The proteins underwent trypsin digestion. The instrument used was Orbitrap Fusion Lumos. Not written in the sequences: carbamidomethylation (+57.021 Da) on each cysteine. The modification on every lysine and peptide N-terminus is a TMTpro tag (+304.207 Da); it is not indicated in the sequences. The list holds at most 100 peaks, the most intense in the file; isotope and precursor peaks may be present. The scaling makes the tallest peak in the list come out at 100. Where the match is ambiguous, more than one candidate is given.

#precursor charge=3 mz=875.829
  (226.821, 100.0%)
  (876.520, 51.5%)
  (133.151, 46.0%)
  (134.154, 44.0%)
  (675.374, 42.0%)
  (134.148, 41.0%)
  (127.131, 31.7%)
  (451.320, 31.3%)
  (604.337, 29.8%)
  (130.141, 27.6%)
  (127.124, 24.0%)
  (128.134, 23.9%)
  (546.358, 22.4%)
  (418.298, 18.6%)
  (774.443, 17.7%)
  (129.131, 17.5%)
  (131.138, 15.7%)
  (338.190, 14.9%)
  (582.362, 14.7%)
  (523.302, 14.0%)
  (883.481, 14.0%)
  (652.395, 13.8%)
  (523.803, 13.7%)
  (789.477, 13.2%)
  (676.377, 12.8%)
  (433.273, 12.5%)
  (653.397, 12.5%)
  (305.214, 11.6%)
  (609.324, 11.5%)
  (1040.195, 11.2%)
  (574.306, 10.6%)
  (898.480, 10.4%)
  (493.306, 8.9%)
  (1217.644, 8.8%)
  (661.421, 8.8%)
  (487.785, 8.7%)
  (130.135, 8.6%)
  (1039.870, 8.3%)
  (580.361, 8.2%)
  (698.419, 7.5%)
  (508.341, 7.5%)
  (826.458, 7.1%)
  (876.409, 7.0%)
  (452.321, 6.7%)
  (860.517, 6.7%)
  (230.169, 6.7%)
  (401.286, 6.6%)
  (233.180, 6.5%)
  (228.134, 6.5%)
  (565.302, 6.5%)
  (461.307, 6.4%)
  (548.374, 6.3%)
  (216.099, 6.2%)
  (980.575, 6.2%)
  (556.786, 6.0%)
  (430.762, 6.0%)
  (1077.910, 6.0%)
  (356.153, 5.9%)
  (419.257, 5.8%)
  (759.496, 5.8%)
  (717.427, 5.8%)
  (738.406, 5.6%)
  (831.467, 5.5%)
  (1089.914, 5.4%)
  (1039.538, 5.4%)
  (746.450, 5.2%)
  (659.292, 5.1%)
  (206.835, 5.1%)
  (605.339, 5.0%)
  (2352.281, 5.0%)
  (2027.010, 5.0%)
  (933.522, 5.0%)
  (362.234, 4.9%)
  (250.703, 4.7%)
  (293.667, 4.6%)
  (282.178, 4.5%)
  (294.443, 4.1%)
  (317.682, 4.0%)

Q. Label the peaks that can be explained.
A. y1 +K 451.320 | y2 +G 508.341 | y4 +GS 652.395 | y6 +SS 826.458 | y7 +G 883.481 | b1 +G 362.234 | b2 +V 461.307 | b4 +SL 661.421 | b5 +Q 789.477 | b6 +A 860.517 | b10 1217.644 | intact tag 305.214 | reporter ion 127.124 | reporter ion 127.131 | reporter ion 128.134 | reporter ion 129.131 | reporter ion 130.135 | reporter ion 130.141 | reporter ion 131.138 | reporter ion 133.151 | reporter ion 134.148 | reporter ion 134.154 | y1 isotope 452.321

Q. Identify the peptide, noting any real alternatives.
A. GVSLQANAGDVISIIGSSGSGK (secure)

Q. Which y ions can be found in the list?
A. y1, y2, y4, y6 and y7.